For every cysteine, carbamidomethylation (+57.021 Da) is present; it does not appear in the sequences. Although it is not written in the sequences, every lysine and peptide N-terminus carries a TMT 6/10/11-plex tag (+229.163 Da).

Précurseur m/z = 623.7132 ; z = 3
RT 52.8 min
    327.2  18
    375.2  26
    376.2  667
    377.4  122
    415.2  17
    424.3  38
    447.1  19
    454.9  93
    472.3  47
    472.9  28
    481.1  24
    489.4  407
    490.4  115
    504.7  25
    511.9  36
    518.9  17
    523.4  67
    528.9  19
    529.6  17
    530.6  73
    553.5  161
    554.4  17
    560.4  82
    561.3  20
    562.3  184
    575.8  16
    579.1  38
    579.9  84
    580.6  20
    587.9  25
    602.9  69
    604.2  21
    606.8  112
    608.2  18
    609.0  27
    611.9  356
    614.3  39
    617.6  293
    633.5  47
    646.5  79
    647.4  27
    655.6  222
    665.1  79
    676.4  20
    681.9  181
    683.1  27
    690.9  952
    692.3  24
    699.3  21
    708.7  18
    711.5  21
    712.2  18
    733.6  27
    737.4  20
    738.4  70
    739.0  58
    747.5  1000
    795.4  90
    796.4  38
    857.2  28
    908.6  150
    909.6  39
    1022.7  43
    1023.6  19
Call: PQNLLINTEGAIK (99%)
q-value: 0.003; Observed mass: 1868.118 Da; Stretches of unproven order: P1-L5, E9-G10
Labelled peaks:
    327.2  18 <?>
    375.2  26 <?>
    376.2  667 <y1>
    377.4  122 <y1 M+1>
    415.2  17 <?>
    424.3  38 <y6++>
    447.1  19 <?>
    454.9  93 <b6++>
    472.3  47 <?>
    472.9  28 <?>
    481.1  24 <?>
    489.4  407 <y2>
    490.4  115 <y2 M+1>
    504.7  25 <?>
    511.9  36 <b7++>
    518.9  17 <?>
    523.4  67 <?>
    528.9  19 <?>
    529.6  17 <?>
    530.6  73 <?>
    553.5  161 <b8-H2O++>
    554.4  17 <?>
    560.4  82 <y3>
    561.3  20 <y3 M+1>
    562.3  184 <b8++>
    575.8  16 <?>
    579.1  38 <?>
    579.9  84 <?>
    580.6  20 <?>
    587.9  25 <?>
    602.9  69 <?>
    604.2  21 <?>
    606.8  112 <?>
    608.2  18 <?>
    609.0  27 <?>
    611.9  356 <?>
    614.3  39 <?>
    617.6  293 <?>
    633.5  47 <?>
    646.5  79 <?>
    647.4  27 <?>
    655.6  222 <b10++>
    665.1  79 <?>
    676.4  20 <?>
    681.9  181 <b11-H2O++>
    683.1  27 <?>
    690.9  952 <b11++>
    692.3  24 <?>
    699.3  21 <?>
    708.7  18 <?>
    711.5  21 <?>
    712.2  18 <?>
    733.6  27 <?>
    737.4  20 <?>
    738.4  70 <?>
    739.0  58 <?>
    747.5  1000 <b12++>
    795.4  90 <b5>
    796.4  38 <b5 M+1>
    857.2  28 <?>
    908.6  150 <b6>
    909.6  39 <b6 M+1>
    1022.7  43 <b7>
    1023.6  19 <b7 M+1>

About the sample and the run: Organism: Homo sapiens. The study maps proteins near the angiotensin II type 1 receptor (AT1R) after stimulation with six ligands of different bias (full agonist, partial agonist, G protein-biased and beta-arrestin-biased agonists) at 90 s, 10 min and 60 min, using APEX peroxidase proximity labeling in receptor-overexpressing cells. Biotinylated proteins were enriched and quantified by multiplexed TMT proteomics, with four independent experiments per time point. The sample: material: cells (streptavidin-enriched proximity-labeled proteins); genotype: doxycycline-inducible AT1R-APEX overexpression; extract: biotin-streptavidin enrichment; method: TMT multiplexed labeling, Orbitrap. Protease for the digest: trypsin. The peptide ions were fragmented by CID. Expect fragment mass errors of up to 0.5 m/z.